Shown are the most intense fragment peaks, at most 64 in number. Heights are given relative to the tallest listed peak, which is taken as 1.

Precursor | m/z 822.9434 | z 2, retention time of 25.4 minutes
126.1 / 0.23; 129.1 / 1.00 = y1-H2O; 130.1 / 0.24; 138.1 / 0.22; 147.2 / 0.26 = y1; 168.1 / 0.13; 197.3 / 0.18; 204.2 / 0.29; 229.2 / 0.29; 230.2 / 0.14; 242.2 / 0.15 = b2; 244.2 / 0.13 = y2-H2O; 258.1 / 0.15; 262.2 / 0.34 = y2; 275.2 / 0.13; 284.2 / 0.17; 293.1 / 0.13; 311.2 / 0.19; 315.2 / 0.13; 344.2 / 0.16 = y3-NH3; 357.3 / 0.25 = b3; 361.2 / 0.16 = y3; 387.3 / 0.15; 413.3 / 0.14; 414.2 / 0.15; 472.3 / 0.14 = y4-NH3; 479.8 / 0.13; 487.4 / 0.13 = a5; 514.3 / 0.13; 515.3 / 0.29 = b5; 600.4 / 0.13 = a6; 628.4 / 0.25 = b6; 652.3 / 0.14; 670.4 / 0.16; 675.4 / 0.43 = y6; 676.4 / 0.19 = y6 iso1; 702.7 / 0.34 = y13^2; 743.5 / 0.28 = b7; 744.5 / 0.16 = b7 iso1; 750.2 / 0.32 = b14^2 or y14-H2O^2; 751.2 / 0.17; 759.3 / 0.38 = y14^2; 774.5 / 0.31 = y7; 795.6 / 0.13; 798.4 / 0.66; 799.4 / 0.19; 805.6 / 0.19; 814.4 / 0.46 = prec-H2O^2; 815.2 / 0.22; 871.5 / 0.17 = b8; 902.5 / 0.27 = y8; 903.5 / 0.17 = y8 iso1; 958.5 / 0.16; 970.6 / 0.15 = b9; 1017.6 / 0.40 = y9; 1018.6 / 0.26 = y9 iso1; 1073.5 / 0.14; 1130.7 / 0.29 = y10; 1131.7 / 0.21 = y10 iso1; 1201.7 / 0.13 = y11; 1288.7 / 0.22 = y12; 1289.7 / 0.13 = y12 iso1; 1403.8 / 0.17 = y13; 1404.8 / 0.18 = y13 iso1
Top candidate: KIDSAIDKVGEQVDK
ID confidence: very high
Modified residues: none; Molecular formula: C70H121N19O26; Monoisotopic mass: 1643.8730 Da; Mass error: -0.5 ppm; Share of listed intensity explained: 62%; Bond coverage: 12 of 14; Order not fixed by the main ion series: G10-Q12

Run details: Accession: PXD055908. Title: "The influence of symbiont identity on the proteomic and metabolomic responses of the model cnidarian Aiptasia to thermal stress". Source species: Exaiptasia diaphana. Recorded for this sample: material: host tissue fraction (symbionts removed). The protein sample was treated with trypsin for digestion. MS instrument: Orbitrap Fusion Lumos | fragmentation: HCD. MS2 resolution: low (0.5 m/z tolerance).